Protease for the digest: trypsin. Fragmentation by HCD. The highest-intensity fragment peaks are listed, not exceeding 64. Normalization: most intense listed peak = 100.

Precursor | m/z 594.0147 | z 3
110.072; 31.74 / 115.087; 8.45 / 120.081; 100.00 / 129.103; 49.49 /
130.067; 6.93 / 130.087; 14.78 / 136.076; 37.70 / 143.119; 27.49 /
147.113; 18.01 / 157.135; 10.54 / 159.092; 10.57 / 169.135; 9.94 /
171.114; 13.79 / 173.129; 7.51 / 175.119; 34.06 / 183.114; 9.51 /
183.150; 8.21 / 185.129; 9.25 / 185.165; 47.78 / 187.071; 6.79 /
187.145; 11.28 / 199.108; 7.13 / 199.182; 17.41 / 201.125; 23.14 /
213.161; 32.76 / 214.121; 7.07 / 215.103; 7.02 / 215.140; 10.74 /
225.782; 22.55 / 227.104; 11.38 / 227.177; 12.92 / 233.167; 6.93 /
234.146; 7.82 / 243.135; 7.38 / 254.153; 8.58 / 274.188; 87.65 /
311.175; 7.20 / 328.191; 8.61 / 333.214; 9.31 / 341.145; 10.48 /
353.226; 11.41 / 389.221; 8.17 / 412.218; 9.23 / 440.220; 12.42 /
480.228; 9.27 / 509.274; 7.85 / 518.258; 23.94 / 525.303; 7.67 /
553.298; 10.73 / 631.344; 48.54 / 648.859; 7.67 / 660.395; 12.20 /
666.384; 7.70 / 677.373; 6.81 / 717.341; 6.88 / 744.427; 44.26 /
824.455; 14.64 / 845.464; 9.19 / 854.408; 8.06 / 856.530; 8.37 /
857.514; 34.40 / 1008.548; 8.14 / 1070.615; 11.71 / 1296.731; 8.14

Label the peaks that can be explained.
175.119 (y1 +R), 274.188 (y2 +V), 389.221 (y3 +N(+0.98)), 518.258 (y4 +E), 631.344 (y5 +L), 744.427 (y6 +L), 857.514 (y7 +L), 1070.615 (y10 +GGV), 1296.731 (y12 +PE), 648.859 (y12++), 213.161 (b2 +LV), 824.455 (b9), 185.165 (a2), 214.121 (internal GGV), 341.145 (internal PEGG), 553.298 (internal PEGGVL)

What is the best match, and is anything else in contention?
LVASLPEGGVLLLEN(+0.98)VR
Match probability: 99%

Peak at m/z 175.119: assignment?
mz=175.119; ion=y1; description=the last residue (R), charge 1+

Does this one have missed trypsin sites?
No.

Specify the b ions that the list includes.
b2 and b9.

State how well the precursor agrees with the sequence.
The calculated m/z equals 594.0120; accordingly, the error equals +4.5 ppm.